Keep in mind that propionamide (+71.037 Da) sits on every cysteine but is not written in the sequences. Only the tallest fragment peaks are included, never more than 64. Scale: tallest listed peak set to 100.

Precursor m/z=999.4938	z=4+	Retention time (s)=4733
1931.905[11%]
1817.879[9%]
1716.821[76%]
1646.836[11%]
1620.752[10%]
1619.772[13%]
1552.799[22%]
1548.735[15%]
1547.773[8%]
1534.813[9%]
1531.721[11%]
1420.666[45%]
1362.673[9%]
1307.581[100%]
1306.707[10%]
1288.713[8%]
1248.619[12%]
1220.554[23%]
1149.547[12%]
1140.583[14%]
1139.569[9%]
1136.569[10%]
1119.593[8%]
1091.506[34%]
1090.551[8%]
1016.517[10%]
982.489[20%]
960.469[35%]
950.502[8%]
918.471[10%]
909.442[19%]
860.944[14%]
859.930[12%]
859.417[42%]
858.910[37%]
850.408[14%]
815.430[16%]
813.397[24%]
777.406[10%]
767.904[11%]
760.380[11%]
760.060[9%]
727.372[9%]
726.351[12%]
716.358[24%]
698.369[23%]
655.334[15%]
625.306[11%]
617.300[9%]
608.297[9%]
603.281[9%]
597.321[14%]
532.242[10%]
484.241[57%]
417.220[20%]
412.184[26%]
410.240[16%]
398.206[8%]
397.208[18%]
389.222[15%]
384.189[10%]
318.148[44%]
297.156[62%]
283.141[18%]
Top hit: VM[Oxidation]AVDALVTSHPLTTPANEVNTPAQISEMFDTISYSK isolated at M+1, probability 90%
Modified residues: oxidation on M2 | Theoretical neutral mass: 3992.9387 Da | Order not shown by the fragments: V1-A3, T9-H11, P12-T15, P16-A17, N18-E19, Y35-K37
Annotation: int PAN at 283.141, int PAQ at 297.156, b3 at 318.148, int TPAN at 384.189, a4 at 389.222, y3 at 397.208, int TPAQ at 398.206, int PAQI at 410.240, int PANE at 412.184, b4 at 417.220, y4 at 484.241, b5 at 532.242, y5 at 597.321, b6 at 603.281, y6 at 698.369, b7 at 716.358, b15-H2O++ at 767.904, y7 at 813.397, b8 at 815.430, y15-NH3++ at 850.408, y15++ at 858.910, y15++ iso1 at 859.417, b17++ at 860.944, y16++ at 909.442, y8 at 960.469, b19++ at 982.489, y9 at 1091.506, b22++ at 1139.569, b11 at 1140.583, y10 at 1220.554, y11 at 1307.581, y12 at 1420.666, y13-NH3 at 1531.721, b15-H2O at 1534.813, y13 at 1548.735, b15 at 1552.799, y14 at 1619.772, y15 at 1716.821, y16 at 1817.879, y17 at 1931.905

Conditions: Sample origin: Bos taurus. Experimental condition: strain: German Holstein; material: kidney cortex and medulla; medium: total mixed ration, 15% crude protein. The sample was digested using trypsin. Instrument = Q Exactive HF.